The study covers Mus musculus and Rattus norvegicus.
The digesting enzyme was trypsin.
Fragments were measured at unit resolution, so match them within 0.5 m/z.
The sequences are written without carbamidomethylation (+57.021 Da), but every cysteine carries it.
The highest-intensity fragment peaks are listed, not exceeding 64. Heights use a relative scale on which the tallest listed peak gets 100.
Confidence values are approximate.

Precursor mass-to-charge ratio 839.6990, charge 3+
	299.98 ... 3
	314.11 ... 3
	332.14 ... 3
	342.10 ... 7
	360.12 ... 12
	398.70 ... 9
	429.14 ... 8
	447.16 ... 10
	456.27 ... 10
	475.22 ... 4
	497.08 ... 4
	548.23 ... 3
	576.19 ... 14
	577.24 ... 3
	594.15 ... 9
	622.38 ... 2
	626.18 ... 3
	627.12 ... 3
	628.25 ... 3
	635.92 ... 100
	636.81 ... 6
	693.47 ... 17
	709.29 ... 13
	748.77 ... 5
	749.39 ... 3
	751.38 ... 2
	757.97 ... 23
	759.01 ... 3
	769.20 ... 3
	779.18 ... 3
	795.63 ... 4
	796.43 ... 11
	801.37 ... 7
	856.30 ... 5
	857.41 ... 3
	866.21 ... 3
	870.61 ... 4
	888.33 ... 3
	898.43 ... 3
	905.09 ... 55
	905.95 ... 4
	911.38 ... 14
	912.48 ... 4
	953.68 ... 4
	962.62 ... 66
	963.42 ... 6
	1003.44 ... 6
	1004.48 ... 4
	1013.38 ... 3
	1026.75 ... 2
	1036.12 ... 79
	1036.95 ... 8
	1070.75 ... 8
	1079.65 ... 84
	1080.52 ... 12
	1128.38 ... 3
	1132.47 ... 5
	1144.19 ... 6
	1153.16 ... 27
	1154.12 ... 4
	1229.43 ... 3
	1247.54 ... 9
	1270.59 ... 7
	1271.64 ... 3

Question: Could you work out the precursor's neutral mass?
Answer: That works out to 2516.075 Da: (m/z − 1.00728) × 3.

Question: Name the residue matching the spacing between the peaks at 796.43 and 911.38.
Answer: The match is aspartate (D): gap 114.95, residue mass 115.03.

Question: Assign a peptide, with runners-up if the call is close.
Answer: DPFSFDFFEDPFDDFFGNRR (prob. 99%)

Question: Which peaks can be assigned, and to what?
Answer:
y6+ 796.43
y6++ 398.70
y7+ 911.38
y7++ 456.27
y10+ 1270.59
y10++ 635.92
y11++ 693.47
y12++ 757.97
y14++ 905.09
y15++ 962.62
y16++ 1036.12
y17++ 1079.65
y18++ 1153.16
b3+ 360.12
b4+ 447.16
b5+ 594.15
b6+ 709.29
b7+ 856.30
b8+ 1003.44
b9+ 1132.47
b10+ 1247.54
b3-H2O+ 342.10
b4-H2O+ 429.14
b5-H2O+ 576.19
b10-H2O+ 1229.43
a3+ 332.14
b5-H2O+ isotope 577.24
b7+ isotope 857.41
y7+ isotope 912.48
b8+ isotope 1004.48
y10+ isotope 1271.64

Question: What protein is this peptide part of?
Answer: DnaJ homolog subfamily B member 6 (Dnajb6, O54946, Mus musculus), residues 109 to 128; the same sequence is also encoded elsewhere (other genes: 2).

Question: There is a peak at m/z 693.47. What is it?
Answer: The peak at m/z 693.47 is the ion y11++, which here means the last 11 residues (DPFDDFFGNRR), charge 2+.

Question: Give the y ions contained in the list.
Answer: y6, y7, y10, y11, y12, y14, y15, y16, y17 and y18.